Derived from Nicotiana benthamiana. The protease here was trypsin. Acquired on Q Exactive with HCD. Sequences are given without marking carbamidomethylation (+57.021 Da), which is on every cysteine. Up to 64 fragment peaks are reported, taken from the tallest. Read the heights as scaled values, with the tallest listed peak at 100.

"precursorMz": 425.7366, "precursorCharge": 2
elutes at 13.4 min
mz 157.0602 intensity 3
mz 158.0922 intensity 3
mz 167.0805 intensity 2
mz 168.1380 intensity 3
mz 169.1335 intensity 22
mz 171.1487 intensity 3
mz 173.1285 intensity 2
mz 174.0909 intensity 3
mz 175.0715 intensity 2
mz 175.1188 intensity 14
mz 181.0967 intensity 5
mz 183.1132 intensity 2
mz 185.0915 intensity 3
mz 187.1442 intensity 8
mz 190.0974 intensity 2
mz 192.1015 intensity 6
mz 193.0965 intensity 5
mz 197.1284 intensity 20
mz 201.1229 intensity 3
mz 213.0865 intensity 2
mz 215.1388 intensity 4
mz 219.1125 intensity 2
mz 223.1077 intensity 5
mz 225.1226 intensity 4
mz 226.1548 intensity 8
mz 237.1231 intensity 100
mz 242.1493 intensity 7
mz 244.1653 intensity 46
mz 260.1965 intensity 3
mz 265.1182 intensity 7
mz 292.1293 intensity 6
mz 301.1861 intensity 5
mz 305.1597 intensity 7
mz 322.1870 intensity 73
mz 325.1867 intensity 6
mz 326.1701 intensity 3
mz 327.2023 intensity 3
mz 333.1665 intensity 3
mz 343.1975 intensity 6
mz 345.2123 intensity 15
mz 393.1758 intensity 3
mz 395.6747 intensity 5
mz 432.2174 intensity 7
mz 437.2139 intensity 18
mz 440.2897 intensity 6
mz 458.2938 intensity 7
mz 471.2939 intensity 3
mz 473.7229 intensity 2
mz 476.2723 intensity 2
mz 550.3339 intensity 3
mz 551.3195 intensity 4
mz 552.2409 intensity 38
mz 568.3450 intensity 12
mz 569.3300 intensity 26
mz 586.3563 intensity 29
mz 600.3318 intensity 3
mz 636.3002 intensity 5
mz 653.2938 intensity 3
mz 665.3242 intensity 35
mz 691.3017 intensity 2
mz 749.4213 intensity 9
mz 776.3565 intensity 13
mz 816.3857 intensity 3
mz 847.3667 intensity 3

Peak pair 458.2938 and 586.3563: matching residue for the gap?
A difference of 128.0625 is observed; it matches glutamine (Q), residue mass 128.0586.

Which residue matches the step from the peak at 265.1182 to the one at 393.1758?
The interval measures 128.0576 and matches glutamine (Q), residue mass 128.0586.

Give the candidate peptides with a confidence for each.
TYQLTPK
Confidence: 99%

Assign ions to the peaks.
244.1653 y2; 345.2123 y3; 458.2938 y4; 586.3563 y5; 749.4213 y6; 265.1182 b2; 393.1758 b3; 226.1548 y2-H2O; 327.2023 y3-H2O; 440.2897 y4-H2O; 568.3450 y5-H2O; 569.3300 y5-NH3; 237.1231 a2; 325.1867 int. QLT-H2O; 343.1975 int. QLT